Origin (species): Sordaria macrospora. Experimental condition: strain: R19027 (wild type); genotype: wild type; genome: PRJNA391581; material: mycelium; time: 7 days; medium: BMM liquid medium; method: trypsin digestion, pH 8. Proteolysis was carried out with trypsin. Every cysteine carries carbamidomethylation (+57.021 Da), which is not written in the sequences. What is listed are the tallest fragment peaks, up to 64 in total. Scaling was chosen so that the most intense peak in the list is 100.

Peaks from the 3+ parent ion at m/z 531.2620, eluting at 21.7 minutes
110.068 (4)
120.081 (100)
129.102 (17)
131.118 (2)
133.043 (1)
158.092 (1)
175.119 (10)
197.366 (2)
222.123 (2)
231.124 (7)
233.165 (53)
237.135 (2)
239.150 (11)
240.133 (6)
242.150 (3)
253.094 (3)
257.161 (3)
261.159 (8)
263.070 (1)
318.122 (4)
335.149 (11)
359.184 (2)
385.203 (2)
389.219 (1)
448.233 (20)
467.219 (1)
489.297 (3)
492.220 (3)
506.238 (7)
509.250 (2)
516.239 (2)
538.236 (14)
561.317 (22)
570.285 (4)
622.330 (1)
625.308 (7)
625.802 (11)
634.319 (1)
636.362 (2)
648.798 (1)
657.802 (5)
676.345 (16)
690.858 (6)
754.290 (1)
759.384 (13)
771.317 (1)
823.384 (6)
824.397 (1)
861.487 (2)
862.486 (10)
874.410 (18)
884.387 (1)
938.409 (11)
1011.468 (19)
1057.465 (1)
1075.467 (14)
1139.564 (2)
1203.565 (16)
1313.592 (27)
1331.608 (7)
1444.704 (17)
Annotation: immonium F = 120.081 | immonium C(cam) = 133.043 | y1-NH3 = 158.092 | y1 = 175.119 | a2 = 233.165 | LQ internal = 242.150 | HD internal = 253.094 | QK internal = 257.161 | b2 = 261.159 | DM(+15.99) internal = 263.070 | y2-NH3 = 318.122 | y2 = 335.149 | b6^2 = 385.203 | b3 = 389.219 | y3 = 448.233 | y8-CH4SO^2 = 506.238 | QKHD internal = 509.250 | b8^2 = 516.239 | y8^2 = 538.236 | y4 = 561.317 | b5-H2O = 636.362 | y10-NH3^2 = 657.802 | y5 = 676.345 | y6-CH4SO = 759.384 | y6 = 823.384 | y7-CH4SO = 874.410 | y7 = 938.409 | y8-CH4SO = 1011.468 | y8-H2O = 1057.465 | y8 = 1075.467 | y9-CH4SO = 1139.564 | y9 = 1203.565 | y10 = 1331.608 | y11 = 1444.704
Candidates, best first: {"FLQKHDM(+15.99)DLICR": "99%"}
PTMs: oxidation on M7
Theoretical neutral mass: 1590.7647 Da
Explained intensity: 75%
Bonds covered: 11 of 11
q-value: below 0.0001
Source protein: Serine/threonine-protein phosphatase (SMACR_00134, A0A8S8ZSG0)
Protein's organism: Sordaria macrospora
Observed mass: 1590.764 Da
Order taken from the database: none